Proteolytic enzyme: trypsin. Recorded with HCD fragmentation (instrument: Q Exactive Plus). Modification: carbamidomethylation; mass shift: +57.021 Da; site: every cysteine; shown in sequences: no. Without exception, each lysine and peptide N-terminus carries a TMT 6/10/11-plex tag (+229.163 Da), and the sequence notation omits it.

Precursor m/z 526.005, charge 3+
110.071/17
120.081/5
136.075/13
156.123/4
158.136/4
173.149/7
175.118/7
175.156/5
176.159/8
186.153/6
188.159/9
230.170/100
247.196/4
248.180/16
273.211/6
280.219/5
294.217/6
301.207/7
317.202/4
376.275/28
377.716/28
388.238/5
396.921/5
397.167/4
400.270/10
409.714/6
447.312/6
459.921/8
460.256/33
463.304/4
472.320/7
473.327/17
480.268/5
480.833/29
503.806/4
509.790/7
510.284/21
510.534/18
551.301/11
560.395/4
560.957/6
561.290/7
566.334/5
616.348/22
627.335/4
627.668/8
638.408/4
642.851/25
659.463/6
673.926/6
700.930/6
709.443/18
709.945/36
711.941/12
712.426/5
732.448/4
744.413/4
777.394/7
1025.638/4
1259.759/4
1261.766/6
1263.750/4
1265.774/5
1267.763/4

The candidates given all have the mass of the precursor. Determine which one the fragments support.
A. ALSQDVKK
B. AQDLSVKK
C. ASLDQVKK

C, ASLDQVKK.

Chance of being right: 99%
Assigned peaks: 230.170 (cleaved tag) | 273.211 (a1) | 301.207 (b1) | 376.275 (y1) | 388.238 (b2) | 472.320 (y4-NH3^2) | 473.327 (a3) | 480.833 (y4^2) | 616.348 (b4) | 638.408 (y7^2) | 744.413 (b5)